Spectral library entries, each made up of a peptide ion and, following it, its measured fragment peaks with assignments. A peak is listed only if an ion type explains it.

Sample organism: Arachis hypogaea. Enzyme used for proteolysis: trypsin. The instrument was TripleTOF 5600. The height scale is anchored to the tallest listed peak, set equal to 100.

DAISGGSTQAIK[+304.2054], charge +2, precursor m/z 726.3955
187.067 19 b2
300.151 22 b3
387.185 24 b4
451.306 100 y1
483.226 19 b6-H2O
564.411 58 y2
588.256 11 b7
635.430 62 y3
689.313 12 b8
746.470 16 y4-NH3
763.502 35 y4
799.352 11 b9-H2O
870.398 17 b10-H2O
888.420 14 b10
951.596 33 y6
1065.602 34 y8
1152.642 16 y9
Match probability: 99%